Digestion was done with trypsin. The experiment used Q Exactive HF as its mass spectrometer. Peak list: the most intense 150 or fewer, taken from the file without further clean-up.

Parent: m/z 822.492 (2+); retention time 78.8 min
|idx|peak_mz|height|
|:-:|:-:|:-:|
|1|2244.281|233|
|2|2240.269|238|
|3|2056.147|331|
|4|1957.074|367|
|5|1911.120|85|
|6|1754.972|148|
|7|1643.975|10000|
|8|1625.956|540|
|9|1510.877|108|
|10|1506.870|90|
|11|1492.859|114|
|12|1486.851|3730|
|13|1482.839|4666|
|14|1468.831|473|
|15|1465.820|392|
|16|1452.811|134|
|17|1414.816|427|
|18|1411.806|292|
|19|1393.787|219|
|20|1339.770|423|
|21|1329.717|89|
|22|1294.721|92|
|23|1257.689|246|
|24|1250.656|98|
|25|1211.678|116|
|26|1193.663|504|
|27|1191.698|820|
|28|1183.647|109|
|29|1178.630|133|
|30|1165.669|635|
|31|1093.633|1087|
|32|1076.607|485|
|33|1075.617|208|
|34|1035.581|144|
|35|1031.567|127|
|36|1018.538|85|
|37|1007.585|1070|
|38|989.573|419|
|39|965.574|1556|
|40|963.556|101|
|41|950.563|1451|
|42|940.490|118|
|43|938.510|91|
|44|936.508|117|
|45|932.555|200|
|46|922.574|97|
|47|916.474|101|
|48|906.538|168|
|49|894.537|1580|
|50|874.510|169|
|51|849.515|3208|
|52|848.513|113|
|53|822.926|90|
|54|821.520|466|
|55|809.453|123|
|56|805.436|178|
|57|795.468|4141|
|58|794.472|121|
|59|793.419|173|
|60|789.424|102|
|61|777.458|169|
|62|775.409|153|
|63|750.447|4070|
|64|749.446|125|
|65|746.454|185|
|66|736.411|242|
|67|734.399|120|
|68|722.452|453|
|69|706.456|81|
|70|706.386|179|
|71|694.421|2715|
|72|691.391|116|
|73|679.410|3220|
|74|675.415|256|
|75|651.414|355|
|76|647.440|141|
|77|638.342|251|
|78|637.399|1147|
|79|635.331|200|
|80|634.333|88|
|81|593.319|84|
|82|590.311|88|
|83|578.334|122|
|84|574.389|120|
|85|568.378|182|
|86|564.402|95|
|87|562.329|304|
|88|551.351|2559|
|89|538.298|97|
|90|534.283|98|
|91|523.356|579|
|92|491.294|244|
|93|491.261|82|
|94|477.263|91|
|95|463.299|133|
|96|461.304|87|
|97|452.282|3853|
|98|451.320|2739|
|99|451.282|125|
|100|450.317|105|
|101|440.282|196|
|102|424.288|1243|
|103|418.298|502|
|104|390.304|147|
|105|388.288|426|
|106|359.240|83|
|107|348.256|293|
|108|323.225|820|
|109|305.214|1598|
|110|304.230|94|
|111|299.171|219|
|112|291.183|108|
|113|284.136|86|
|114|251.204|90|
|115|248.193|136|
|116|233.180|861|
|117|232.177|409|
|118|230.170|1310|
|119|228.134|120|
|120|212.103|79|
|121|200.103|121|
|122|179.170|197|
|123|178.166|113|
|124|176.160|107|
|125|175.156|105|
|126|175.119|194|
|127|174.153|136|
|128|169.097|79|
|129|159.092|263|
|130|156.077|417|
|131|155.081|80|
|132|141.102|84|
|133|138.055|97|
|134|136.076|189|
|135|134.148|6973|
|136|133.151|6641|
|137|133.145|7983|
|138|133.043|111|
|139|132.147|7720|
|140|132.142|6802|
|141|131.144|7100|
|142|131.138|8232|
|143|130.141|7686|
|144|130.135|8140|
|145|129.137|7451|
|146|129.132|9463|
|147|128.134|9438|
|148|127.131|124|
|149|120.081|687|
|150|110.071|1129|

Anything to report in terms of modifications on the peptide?
Yes, this peptide has a TMTpro tag on the N-terminus and a TMTpro tag on K9.

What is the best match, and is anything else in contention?
[+304.2071]-FVQAVTGWK[+304.2071] - 99%

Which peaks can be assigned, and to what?
120.081 imm F, 127.131 tag reporter, 128.134 tag reporter, 129.132 tag reporter, 129.137 tag reporter, 130.135 tag reporter, 130.141 tag reporter, 131.138 tag reporter, 131.144 tag reporter, 132.142 tag reporter, 132.147 tag reporter, 133.145 tag reporter, 133.151 tag reporter, 134.148 tag reporter, 159.092 imm W, 200.103 int(QA), 228.134 int(VQ), 299.171 int(VQA), 305.214 intact tag, 424.288 a1, 451.320 y1, 452.282 b1, 523.356 a2, 551.351 b2, 637.399 y2, 651.414 a3, 679.410 b3, 694.421 y3, 722.452 a4, 750.447 b4, 777.458 y4-H2O, 795.468 y4, 821.520 a5, 849.515 b5, 894.537 y5, 922.574 a6, 932.555 b6-H2O, 950.563 b6, 965.574 y6, 989.573 b7-H2O, 1007.585 b7, 1075.617 y7-H2O, 1076.607 y7-NH3, 1093.633 y7, 1165.669 a8, 1193.663 b8, 1643.975 p

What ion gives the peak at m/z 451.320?
At m/z 451.320 the ion is y1, which denotes the last residue (K), charge 1+.

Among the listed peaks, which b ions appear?
b1, b2, b3, b4, b5, b6, b7 and b8.

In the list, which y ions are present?
y1, y2, y3, y4, y5, y6 and y7.

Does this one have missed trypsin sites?
There are none.